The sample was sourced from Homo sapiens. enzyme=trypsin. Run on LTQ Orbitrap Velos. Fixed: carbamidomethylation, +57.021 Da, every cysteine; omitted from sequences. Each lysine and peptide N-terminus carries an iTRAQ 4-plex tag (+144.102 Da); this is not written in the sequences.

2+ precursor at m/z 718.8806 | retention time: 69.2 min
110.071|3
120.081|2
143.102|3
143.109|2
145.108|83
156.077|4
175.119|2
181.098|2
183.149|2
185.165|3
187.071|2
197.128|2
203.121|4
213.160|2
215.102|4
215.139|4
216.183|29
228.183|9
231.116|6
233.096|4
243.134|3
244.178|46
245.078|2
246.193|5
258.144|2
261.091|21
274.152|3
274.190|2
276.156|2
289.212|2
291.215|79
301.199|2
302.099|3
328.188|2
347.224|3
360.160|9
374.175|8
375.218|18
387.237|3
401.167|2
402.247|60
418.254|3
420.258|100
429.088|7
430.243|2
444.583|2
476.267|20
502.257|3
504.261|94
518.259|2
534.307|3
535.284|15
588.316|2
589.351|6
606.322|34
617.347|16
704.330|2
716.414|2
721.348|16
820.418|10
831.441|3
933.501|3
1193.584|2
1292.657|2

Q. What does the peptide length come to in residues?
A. 10 residues.

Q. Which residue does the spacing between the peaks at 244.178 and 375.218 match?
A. The distance between the peaks is 131.040, which fits the residue mass of methionine (M), 131.040.

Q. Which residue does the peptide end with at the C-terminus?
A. The residue is lysine (K).

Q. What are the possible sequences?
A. VMEIVDADEK - 99%

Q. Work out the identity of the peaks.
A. 145.108 -> cleaved tag, 185.165 -> IV-CO internal, 187.071 -> DA internal, 213.160 -> IV internal, 215.102 -> VD internal, 215.139 -> EI-CO internal, 216.183 -> a1, 233.096 -> ME-CO internal, 243.134 -> EI internal, 244.178 -> b1, 245.078 -> DE internal, 261.091 -> ME internal, 274.190 -> y1-NH3, 291.215 -> y1, 302.099 -> DAD internal, 328.188 -> IVD internal, 347.224 -> a2, 374.175 -> MEI internal, 375.218 -> b2, 401.167 -> VDAD internal, 402.247 -> y2-H2O, 420.258 -> y2, 476.267 -> a3, 504.261 -> b3, 518.259 -> y3-NH3, 535.284 -> y3, 588.316 -> y4-H2O, 589.351 -> a4, 606.322 -> y4, 617.347 -> b4, 704.330 -> y5-NH3, 716.414 -> b5, 721.348 -> y5, 820.418 -> y6, 831.441 -> b6, 933.501 -> y7, 1193.584 -> y9

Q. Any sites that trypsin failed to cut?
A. Zero.

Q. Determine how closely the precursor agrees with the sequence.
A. The theoretical value, m/z 718.8809, yields a relative error of -0.4 ppm.

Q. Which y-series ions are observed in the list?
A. y1, y2, y3, y4, y5, y6, y7 and y9.

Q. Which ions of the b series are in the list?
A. b1, b2, b3, b4, b5 and b6.